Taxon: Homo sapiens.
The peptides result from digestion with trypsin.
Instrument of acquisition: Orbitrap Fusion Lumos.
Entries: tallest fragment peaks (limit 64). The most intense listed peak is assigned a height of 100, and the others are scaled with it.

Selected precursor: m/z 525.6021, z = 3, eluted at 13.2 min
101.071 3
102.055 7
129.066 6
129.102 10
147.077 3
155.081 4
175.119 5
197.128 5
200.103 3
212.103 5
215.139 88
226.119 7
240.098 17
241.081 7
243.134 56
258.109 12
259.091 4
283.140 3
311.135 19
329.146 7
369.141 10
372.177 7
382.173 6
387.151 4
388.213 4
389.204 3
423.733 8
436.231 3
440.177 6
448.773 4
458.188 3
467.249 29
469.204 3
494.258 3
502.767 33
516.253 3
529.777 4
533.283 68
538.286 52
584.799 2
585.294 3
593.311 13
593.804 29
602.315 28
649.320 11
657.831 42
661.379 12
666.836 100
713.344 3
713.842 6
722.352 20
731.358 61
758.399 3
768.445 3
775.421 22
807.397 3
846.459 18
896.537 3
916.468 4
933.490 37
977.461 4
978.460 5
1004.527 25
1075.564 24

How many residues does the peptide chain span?
14 residues in total.

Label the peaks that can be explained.
y_1 +R (175.119), y_3 +NF (436.231), y_4 +P (533.283), y_5 +K (661.379), y_6 +N (775.421), y_6++ (388.213), y_7 +A (846.459), y_7++ (423.733), y_8 +S (933.490), y_8++ (467.249), y_9 +A (1004.527), y_9++ (502.767), y_10 +A (1075.564), y_10++ (538.286), y_11++ +Q (602.315), y_12++ +E (666.836), y_13++ +E (731.358), b_2 +LE (243.134), b_3 +E (372.177), y_4-NH3 (516.253), y_6-NH3 (758.399), y_8-NH3 (916.468), y_9-NH3++ (494.258), y_10-NH3++ (529.777), y_11-H2O++ (593.311), y_11-NH3++ (593.804), y_12-H2O++ (657.831), y_13-H2O++ (722.352), a_2 (215.139), QA internal (200.103), PN internal (212.103), EQ-H2O internal (240.098), EE-H2O internal (241.081), EQ internal (258.109), EE internal (259.091), EQA-H2O internal (311.135), EQA internal (329.146), EEQ-H2O internal (369.141), EEQ internal (387.151), EEQA internal (458.188), immonium Q (101.071), immonium E (102.055)

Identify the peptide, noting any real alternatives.
1) LEEQAASANKPNFR [secure, 99%]

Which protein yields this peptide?
A-kinase anchor protein 4 (AKAP4, Q5JQC9), residues 724 to 737.